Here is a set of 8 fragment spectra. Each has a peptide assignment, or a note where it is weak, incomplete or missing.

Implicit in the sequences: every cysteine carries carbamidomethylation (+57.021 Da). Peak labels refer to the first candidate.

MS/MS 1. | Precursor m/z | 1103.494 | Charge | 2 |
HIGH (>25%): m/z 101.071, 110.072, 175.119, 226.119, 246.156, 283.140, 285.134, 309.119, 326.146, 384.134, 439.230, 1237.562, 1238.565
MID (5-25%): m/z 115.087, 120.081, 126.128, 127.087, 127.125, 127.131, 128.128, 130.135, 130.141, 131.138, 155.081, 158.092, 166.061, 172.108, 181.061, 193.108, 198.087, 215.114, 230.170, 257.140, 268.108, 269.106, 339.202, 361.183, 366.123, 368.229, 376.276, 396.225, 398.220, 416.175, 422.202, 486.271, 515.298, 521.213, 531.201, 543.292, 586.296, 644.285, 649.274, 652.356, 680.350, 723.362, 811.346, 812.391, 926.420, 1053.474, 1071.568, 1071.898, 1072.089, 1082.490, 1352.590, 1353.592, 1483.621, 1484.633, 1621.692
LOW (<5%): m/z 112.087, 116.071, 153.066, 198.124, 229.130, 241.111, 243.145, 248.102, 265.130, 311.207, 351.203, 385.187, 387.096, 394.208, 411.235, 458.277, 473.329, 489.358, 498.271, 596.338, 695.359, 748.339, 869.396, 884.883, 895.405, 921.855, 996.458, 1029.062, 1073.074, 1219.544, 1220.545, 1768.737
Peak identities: 175.12 (y1 +R); 246.16 (y2 +A); 361.18 (y3 +D); 521.21 (y4 +C); 649.27 (y5 +Q); 748.34 (y6 +V); 895.41 (y7 +F); 996.46 (y8 +T); 1053.47 (y9 +G); 1237.56 (y11 +PS); 1352.59 (y12 +D); 1483.62 (y13 +M); 198.09 (b2 +(+43.01)-GP); 326.15 (b3 +Q); 439.23 (b4 +L); 586.30 (b5 +F); 723.36 (b6 +H); 158.09 (y1-NH3); 229.13 (y2-NH3); 1219.54 (y11-H2O); 1220.55 (y11-NH3); 309.12 (b3-NH3); 422.20 (b4-NH3); 411.24 (a4); 695.36 (a6); 339.20 (int. PQL); 384.13 (int. HMD); 398.22 (int. LFH); 416.18 (int. FHM); 486.27 (int. PQLF); 531.20 (int. FHMD); 101.07 (imm Q); 110.07 (imm H); 112.09 (imm R-NH3); 120.08 (imm F); 1238.57 (y11+i)
Assignment: (+43.01)-GPQLFHMDPSGTFVQCDAR
Estimated confidence: confident, 99%
Alternatives: none

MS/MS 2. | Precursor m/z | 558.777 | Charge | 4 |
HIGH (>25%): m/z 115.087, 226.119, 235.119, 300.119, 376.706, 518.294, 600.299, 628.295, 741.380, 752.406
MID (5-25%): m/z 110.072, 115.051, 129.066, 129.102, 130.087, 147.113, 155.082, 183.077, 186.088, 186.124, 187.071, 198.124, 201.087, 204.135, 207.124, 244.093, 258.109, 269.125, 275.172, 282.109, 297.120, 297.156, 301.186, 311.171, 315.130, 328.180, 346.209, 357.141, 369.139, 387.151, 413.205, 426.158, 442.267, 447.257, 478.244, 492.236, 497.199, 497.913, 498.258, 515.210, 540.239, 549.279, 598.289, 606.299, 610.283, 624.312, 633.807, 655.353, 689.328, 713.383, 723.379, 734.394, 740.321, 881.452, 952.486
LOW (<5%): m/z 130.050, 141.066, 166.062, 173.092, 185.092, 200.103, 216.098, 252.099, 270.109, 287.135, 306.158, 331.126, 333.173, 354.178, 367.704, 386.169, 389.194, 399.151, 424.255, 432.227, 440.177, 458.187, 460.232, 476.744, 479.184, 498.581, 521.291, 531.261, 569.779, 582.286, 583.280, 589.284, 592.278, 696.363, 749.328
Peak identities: 147.11 (y1 +K); 204.14 (y2 +G); 275.17 (y3 +A); 346.21 (y4 +A); 447.26 (y5 +T); 518.29 (y6 +A); 655.35 (y7 +H); 328.18 (y7^2); 752.41 (y8 +P); 376.71 (y8^2); 881.45 (y9 +E); 952.49 (y10 +A); 476.74 (y10^2); 569.78 (y12^2 +GE); 598.29 (y13^2 +G); 633.81 (y14^2 +A); 497.91 (y16^3 +PQ); 413.21 (b4); 628.30 (b7 +SAG); 741.38 (b8 +I); 129.10 (y1-H2O); 130.09 (y1-NH3); 186.12 (y2-H2O); 734.39 (y8-H2O); 367.70 (y8-H2O^2); 432.23 (y9-H2O^2); 589.28 (y13-H2O^2); 689.33 (y15-NH3^2); 610.28 (b7-H2O); 600.30 (a7); 713.38 (a8); 115.05 (int. GG); 129.07 (int. AG); 155.08 (int. AT-H2O); 173.09 (int. AT); 183.08 (int. EA-H2O); 185.09 (int. PS); 186.09 (int. AGG); 187.07 (int. GE); 198.12 (int. PQ-CO); 200.10 (int. QA); 201.09 (int. EA); 207.12 (int. PH-CO); 216.10 (int. SAG); 226.12 (int. PQ); 235.12 (int. PH); 244.09 (int. GGE); 258.11 (int. GEA); 282.11 (int. PSD-H2O); 297.16 (int. PQA); 300.12 (int. PSD); 306.16 (int. PHA); 315.13 (int. AGGE); 331.13 (int. DSAG); 354.18 (int. PQAG); 387.15 (int. PSDS); 458.19 (int. PSDSA); 478.24 (int. PHATA); 515.21 (int. PSDSAG); 540.24 (int. PQAGGE); 549.28 (int. PHATAA); 110.07 (imm H)
Assignment: LPSDSAGIPQAGGEAEPHATAAGK
Estimated confidence: confident, 99%
Alternatives: none

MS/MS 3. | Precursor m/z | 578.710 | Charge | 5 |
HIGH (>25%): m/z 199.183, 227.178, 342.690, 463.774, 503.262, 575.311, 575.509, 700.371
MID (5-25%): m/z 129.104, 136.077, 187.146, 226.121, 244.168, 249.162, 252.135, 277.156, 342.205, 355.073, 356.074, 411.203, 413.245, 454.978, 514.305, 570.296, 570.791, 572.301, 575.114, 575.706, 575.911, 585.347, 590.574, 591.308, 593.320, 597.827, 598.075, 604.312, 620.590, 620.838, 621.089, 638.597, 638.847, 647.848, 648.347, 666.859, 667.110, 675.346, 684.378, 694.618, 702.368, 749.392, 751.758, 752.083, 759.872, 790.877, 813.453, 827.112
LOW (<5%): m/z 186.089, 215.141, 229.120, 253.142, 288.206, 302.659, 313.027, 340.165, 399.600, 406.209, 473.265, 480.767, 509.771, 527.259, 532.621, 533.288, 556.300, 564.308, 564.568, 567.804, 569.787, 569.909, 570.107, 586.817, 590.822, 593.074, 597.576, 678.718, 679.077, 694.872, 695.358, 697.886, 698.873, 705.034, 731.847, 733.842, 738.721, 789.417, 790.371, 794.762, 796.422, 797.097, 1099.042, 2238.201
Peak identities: 406.21 (y4); 503.26 (y5 +P); 252.14 (y5^2); 604.31 (y6 +T); 302.66 (y6^2); 675.35 (y7 +A); 509.77 (y10^2 +SQK); 591.31 (y11^2 +Y); 647.85 (y12^2 +L); 794.76 (y21^3); 827.11 (y22^3 +P); 226.12 (b2 +PQ); 340.17 (b3 +N); 411.20 (b4 +A); 532.62 (b14^3); 796.42 (b21^3); 638.85 (y12-H2O^2); 789.42 (b14-H2O^2); 575.11 (prec-H2O^5); 575.31 (prec-NH3^5); 136.08 (imm Y); 575.51 (prec-NH3^5+i); 575.71 (prec-NH3^5+2i); 575.91 (prec-NH3^5+3i); 648.35 (y12^2+i)
Assignment: PQNAPEGYQNRLKVLYSQKATPGSSR
Estimated confidence: fairly confident, 90%
Alternatives: none

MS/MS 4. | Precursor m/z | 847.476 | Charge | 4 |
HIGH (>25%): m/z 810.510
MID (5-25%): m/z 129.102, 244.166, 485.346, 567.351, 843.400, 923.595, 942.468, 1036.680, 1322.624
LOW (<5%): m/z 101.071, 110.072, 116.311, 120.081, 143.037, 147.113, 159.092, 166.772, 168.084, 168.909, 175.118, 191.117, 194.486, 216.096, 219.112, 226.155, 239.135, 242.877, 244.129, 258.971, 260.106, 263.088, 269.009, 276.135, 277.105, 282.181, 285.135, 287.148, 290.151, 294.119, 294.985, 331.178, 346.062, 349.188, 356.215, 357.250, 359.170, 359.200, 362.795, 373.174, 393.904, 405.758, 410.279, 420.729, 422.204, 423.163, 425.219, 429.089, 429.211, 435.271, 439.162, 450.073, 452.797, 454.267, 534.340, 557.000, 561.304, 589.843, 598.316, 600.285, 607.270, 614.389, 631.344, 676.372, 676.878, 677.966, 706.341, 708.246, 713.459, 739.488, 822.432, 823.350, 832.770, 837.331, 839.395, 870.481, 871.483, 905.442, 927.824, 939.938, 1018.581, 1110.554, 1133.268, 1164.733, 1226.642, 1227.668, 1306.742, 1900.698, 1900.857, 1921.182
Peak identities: 147.11 (y1 +K); 244.17 (y2 +P); 357.25 (y3 +L); 485.35 (y4 +K); 614.39 (y5 +E); 713.46 (y6 +V); 810.51 (y7 +P); 405.76 (y7^2); 923.60 (y8 +L); 1036.68 (y9 +L); 1164.73 (y10 +Q); 1018.58 (y18^2); 349.19 (b3 +KGY); 607.27 (b5 +EE); 706.34 (b6 +V); 843.40 (b7 +H); 422.20 (b7^2); 942.47 (b8 +V); 1110.55 (b10 +PA); 676.37 (b12^2 +LK); 129.10 (y1-H2O); 226.16 (y2-H2O); 331.18 (b3-H2O); 282.18 (int. PAL); 410.28 (int. PALK); 454.27 (int. PVEK); 567.35 (int. PVEKL); 101.07 (imm Q); 110.07 (imm H); 120.08 (imm F); 676.88 (b12^2+i)
Assignment: KGYEEVHVPALKPKPFGSEEQLLPVEKLPK
Estimated confidence: confident, 99%
Alternatives: none

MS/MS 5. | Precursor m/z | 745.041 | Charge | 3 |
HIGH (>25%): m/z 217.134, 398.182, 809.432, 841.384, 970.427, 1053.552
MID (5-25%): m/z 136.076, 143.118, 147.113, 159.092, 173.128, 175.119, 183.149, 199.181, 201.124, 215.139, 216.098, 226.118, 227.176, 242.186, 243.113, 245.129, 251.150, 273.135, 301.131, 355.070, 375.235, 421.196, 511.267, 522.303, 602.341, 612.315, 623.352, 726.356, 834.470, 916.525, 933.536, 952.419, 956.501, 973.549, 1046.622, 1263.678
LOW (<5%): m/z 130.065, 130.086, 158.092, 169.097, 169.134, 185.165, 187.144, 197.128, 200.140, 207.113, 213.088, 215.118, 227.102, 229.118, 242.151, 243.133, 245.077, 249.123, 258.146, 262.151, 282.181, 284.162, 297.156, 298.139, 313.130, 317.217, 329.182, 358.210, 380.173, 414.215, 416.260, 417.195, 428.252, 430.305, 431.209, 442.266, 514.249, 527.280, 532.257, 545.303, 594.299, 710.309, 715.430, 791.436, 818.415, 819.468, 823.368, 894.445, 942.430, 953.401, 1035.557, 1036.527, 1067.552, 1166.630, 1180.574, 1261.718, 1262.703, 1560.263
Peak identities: 175.12 (y1 +R); 262.15 (y2 +S); 375.24 (y3 +L); 522.30 (y4 +F); 623.35 (y5 +T); 809.43 (y6 +W); 956.50 (y7 +F); 1053.55 (y8 +P); 527.28 (y8^2); 1166.63 (y9 +I); 1263.68 (y10 +P); 398.18 (b3 +(+42.01)-AFH); 511.27 (b4 +I); 612.32 (b5 +T); 726.36 (b6 +N); 841.38 (b7 +D); 421.20 (b7^2); 970.43 (b8 +E); 1180.57 (b10 +PI); 158.09 (y1-NH3); 358.21 (y3-NH3); 1036.53 (y8-NH3); 243.11 (b2-H2O); 380.17 (b3-H2O); 594.30 (b5-H2O); 823.37 (b7-H2O); 952.42 (b8-H2O); 953.40 (b8-NH3); 942.43 (a8); 173.13 (int. LS-CO); 187.14 (int. IT-CO); 197.13 (int. IT-H2O); 201.12 (int. LS); 215.14 (int. IT); 216.10 (int. TN); 217.13 (int. PF-CO); 227.10 (int. EP); 245.08 (int. DE); 245.13 (int. PF); 249.12 (int. TF); 251.15 (int. HI); 329.18 (int. ITN); 431.21 (int. PFW); 532.26 (int. PFWT); 159.09 (imm W)
Assignment: (+42.01)-AFHITNDEPIPFWTFLSR
Estimated confidence: confident, 99%
Alternatives: none

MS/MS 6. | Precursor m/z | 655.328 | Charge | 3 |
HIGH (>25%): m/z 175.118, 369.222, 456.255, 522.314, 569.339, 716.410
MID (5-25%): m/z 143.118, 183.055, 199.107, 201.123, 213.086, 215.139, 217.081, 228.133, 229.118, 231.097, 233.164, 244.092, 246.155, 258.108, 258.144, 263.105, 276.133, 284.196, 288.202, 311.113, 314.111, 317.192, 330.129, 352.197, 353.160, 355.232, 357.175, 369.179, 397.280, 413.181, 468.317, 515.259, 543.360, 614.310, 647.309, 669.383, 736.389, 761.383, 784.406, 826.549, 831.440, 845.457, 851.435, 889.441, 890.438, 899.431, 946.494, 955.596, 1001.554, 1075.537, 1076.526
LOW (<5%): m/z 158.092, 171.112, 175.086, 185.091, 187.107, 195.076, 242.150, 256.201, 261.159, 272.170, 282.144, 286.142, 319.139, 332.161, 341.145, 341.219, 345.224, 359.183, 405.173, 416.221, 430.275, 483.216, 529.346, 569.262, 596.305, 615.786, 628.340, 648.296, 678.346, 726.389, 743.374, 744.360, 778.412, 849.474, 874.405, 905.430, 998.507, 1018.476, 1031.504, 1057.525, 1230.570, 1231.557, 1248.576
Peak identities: 175.12 (y1 +R); 272.17 (y2 +P); 369.22 (y3 +P); 456.26 (y4 +S); 569.34 (y5 +L); 716.41 (y6 +F); 845.46 (y7 +E); 946.49 (y8 +T); 1075.54 (y9 +E); 229.12 (b2 +ID); 357.18 (b3 +Q); 614.31 (b5 +SK(+42.01)); 761.38 (b6 +F); 889.44 (b7 +Q); 1018.48 (b8 +E); 1248.58 (b10 +TE); 158.09 (y1-NH3); 352.20 (y3-NH3); 1057.53 (y9-H2O); 596.31 (b5-H2O); 743.37 (b6-H2O); 744.36 (b6-NH3); 1230.57 (b10-H2O); 1231.56 (b10-NH3); 615.79 (b10-H2O^2); 201.12 (a2); 185.09 (int. SP); 213.09 (int. ET-H2O); 231.10 (int. ET); 233.16 (int. FL-CO); 244.09 (int. DQ); 258.11 (int. QE); 258.14 (int. SK(+42.01)); 261.16 (int. FL); 276.13 (int. FQ); 282.14 (int. SPP); 405.17 (int. FQE); 143.12 (imm K(ac)); 890.44 (b7+i)
Assignment: IDQSK(+42.01)FQETEFLSPPR
Estimated confidence: tentative, 55%
Alternatives: (+42.01)-IDQSKFQETEFLSPPR - tentative, 45%

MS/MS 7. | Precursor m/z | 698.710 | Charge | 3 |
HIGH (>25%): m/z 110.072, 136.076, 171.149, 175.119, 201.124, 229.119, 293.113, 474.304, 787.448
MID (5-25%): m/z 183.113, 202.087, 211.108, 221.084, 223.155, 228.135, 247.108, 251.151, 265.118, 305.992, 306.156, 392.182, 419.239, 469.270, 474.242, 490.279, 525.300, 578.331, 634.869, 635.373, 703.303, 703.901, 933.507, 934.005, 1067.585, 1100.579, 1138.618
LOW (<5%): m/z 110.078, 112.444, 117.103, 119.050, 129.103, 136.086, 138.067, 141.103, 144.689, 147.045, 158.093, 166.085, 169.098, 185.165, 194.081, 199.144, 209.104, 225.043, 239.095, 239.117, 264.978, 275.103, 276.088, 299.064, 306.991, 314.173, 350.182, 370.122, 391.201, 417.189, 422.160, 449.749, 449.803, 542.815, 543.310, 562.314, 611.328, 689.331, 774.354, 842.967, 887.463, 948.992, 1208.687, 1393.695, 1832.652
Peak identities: 175.12 (y1 +R); 474.30 (y4 +SVL); 542.82 (y9^2); 578.33 (y10^2 +A); 634.87 (y11^2 +L); 787.45 (y14^2 +PAH); 933.51 (y16^2 +YE); 228.14 (b2 +VQ); 391.20 (b3 +Y); 158.09 (y1-NH3); 1067.59 (y9-NH3); 1138.62 (y10-NH3); 842.97 (y15-H2O^2); 211.11 (b2-NH3); 306.16 (int. PAH); 419.24 (int. PAHL); 490.28 (int. PAHLA); 110.07 (imm H); 136.08 (imm Y); 635.37 (y11^2+i); 934.01 (y16^2+i)
Assignment: VQYEPAHLAPLREDSVLR as its M+1 isotope
Estimated confidence: fairly confident, 90%
Alternatives: none

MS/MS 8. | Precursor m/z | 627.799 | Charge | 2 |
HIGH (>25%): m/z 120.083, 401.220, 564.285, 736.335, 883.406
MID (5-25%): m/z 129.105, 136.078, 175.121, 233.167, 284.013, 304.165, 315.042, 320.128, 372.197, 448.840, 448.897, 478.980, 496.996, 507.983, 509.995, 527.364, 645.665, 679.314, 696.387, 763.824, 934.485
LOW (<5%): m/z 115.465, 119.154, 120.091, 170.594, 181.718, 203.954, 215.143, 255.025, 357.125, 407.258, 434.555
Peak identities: 175.12 (y1 +R); 304.17 (y2 +E); 401.22 (y3 +P); 564.29 (y4 +Y); 679.31 (y5 +D); 736.34 (y6 +G); 883.41 (y7 +F); 372.20 (b3 +(-17.03)-QFL); 320.13 (int. FGD); 120.08 (imm F); 136.08 (imm Y)
Assignment: (-17.03)-QFLFGDYPER
Estimated confidence: confident, 99%
Alternatives: none

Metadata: This one is from Homo sapiens. Proteolysis: trypsin. The data were collected using HCD fragmentation.